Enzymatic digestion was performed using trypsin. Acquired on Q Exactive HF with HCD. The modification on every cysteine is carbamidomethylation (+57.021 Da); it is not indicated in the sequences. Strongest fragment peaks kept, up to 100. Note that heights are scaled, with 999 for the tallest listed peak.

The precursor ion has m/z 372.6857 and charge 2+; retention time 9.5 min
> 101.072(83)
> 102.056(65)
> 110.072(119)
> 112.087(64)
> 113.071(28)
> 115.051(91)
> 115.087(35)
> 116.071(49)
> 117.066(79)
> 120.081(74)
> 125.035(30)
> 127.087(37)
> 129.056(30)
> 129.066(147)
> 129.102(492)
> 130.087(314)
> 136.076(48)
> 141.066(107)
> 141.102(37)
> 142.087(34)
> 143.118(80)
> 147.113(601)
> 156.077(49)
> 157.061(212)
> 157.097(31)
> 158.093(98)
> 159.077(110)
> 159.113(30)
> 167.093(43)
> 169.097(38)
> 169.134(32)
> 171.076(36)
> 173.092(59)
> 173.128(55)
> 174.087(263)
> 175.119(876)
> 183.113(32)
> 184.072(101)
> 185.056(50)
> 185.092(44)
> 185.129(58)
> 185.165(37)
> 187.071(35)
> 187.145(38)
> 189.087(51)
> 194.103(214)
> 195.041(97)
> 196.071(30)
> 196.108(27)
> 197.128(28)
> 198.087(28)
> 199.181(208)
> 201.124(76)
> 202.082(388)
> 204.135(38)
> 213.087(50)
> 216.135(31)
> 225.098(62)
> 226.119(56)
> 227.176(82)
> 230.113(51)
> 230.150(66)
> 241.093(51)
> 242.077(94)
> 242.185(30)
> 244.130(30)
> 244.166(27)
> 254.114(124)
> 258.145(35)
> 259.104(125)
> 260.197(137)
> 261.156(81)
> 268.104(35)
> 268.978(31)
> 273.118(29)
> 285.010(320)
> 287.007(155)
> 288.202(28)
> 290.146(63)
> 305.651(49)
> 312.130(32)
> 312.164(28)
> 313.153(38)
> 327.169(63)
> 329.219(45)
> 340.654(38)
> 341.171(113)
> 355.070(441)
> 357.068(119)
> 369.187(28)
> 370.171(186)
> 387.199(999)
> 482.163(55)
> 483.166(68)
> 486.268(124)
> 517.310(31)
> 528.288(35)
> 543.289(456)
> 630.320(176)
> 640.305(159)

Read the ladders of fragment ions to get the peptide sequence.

For precursor m/z 372.6857 and charge 2+: neutral mass 743.357 Da.

y ladder (C-terminus first), start = water + proton (19.018):
y1 175.119: +156.101 = R
y2 290.146: +115.027 = D
y3 387.199: +97.053 = P
y4 486.268: +99.069 = V
y5 543.289: +57.021 = G
y6 630.320: +87.031 = S
Subtract the last y ion from the whole peptide (MH+): 114.04 = maybe N, or G + G

b fragments, read from the N-terminus, starting with one proton (1.007):
b 115.051: +114.044 = maybe N, or G + G
b 202.082: +87.031 = S
b 259.104: +57.022 = G

Together the steps give [114.044]SGVPDR, with each open stretch written as its mass.

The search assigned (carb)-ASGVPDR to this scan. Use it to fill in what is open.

114.044 Da is (carb)-A, whose residues add up to 114.043.
Calculated mass 743.356 Da; observed 743.357 Da.

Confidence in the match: highly likely, 90%
Marked peaks:
y1	175.119
y2	290.146
y3	387.199
y4	486.268
y5	543.289
y6	630.320
b1	115.051
b2	202.082
b3	259.104
y1-NH3	158.093
y2-NH3	273.118
y3-H2O	369.187
y3-NH3	370.171
b2-H2O	184.072
b3-H2O	241.093
a2	174.087
SGV-H2O internal	226.119
SGV internal	244.130
immonium R-NH3	112.087